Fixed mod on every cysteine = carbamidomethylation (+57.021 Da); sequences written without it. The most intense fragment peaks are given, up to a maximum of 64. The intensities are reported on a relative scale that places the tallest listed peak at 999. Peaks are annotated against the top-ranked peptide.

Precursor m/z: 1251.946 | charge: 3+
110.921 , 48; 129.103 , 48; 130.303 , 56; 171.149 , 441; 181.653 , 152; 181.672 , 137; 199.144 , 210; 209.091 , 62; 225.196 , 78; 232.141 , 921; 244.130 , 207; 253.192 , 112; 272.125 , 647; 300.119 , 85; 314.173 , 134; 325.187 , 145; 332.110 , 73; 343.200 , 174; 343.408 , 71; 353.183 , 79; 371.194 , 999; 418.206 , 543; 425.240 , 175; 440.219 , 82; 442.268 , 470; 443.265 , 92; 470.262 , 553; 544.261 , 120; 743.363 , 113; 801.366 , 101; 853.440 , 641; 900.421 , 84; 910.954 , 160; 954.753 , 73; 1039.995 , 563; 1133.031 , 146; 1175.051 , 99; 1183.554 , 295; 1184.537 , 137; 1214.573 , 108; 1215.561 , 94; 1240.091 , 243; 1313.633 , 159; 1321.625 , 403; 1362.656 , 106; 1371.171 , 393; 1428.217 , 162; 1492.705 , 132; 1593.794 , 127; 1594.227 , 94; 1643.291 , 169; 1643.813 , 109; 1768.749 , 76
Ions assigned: y2 232.141; y4 418.206; y7 743.363; y12 1214.573; y13 1313.633; y16++ 853.440; y17++ 910.954; y19++ 1039.995; y21++ 1133.031; y22++ 1183.554; y23++ 1240.091; y24++ 1321.625; y25++ 1371.171; b2 199.144; b3 314.173; b4 371.194; b5 470.262; b9 900.421; y22-NH3++ 1175.051; y25-NH3++ 1362.656; b4-H2O 353.183; a2 171.149; a4 343.200; a5 442.268; int(VDG) 272.125; int(SDE) 332.110
Plausible peptides: {"VVDGVVSDEIVYLTADEEDRHVVAQANSPIDADGR": "secure, 99%"}
Elemental formula: C159H253N45O60 | Calculated mass: 3752.8129 Da | Explained intensity: 75% | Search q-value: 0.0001

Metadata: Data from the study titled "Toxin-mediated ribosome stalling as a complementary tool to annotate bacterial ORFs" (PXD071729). The sample was sourced from Mycobacterium tuberculosis H37Rv. Protein cleavage by trypsin. Tandem mass spectra were obtained on Orbitrap Eclipse.